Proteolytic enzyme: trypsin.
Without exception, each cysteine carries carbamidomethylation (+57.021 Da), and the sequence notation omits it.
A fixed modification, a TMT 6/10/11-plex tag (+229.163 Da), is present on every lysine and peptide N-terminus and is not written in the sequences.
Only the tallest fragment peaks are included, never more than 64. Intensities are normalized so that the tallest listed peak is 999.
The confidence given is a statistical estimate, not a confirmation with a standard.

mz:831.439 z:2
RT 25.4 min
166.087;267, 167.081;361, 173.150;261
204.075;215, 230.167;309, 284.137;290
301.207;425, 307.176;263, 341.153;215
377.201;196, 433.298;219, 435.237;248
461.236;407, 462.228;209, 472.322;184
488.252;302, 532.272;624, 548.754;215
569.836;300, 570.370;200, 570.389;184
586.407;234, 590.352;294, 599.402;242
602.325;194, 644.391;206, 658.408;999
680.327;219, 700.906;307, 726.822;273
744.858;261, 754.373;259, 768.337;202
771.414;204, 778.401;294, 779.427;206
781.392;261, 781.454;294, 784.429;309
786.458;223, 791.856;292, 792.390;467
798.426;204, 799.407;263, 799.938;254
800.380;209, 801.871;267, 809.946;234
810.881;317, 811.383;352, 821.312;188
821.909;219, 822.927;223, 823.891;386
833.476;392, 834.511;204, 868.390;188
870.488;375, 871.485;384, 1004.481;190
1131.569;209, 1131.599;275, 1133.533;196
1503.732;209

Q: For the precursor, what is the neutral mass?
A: M = (m/z − 1.00728) × 2 = 1660.863 Da.

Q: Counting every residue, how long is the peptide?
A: 12 amino acid residues.

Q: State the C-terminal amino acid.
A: Lysine, K.

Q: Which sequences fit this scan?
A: ACAPYPDGAPGK - 0.99

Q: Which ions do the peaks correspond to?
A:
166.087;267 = unassigned, 167.081;361 = unassigned, 173.150;261 = unassigned
204.075;215 = unassigned, 230.167;309 = unassigned, 284.137;290 = unassigned
301.207;425 = b1+, 307.176;263 = unassigned, 341.153;215 = unassigned
377.201;196 = unassigned, 433.298;219 = y2+, 435.237;248 = unassigned
461.236;407 = b2+, 462.228;209 = unassigned, 472.322;184 = unassigned
488.252;302 = unassigned, 532.272;624 = b3+, 548.754;215 = unassigned
569.836;300 = unassigned, 570.370;200 = unassigned, 570.389;184 = unassigned
586.407;234 = unassigned, 590.352;294 = unassigned, 599.402;242 = unassigned
602.325;194 = unassigned, 644.391;206 = unassigned, 658.408;999 = y5+
680.327;219 = unassigned, 700.906;307 = unassigned, 726.822;273 = unassigned
744.858;261 = unassigned, 754.373;259 = unassigned, 768.337;202 = unassigned
771.414;204 = unassigned, 778.401;294 = unassigned, 779.427;206 = unassigned
781.392;261 = unassigned, 781.454;294 = unassigned, 784.429;309 = unassigned
786.458;223 = unassigned, 791.856;292 = unassigned, 792.390;467 = b5+
798.426;204 = unassigned, 799.407;263 = unassigned, 799.938;254 = unassigned
800.380;209 = unassigned, 801.871;267 = unassigned, 809.946;234 = unassigned
810.881;317 = unassigned, 811.383;352 = unassigned, 821.312;188 = unassigned
821.909;219 = unassigned, 822.927;223 = precursor-NH3++, 823.891;386 = unassigned
833.476;392 = unassigned, 834.511;204 = unassigned, 868.390;188 = unassigned
870.488;375 = y7+, 871.485;384 = y7+ isotope, 1004.481;190 = b7+
1131.569;209 = unassigned, 1131.599;275 = unassigned, 1133.533;196 = unassigned
1503.732;209 = unassigned

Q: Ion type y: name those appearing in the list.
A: y2, y5 and y7.

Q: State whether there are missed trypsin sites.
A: No site was missed.

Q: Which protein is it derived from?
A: Heat shock protein 12B (HaLaN_11558, A0A699Z8A7, Haematococcus lacustris), residues 469 to 480 (shared; other genes: 2).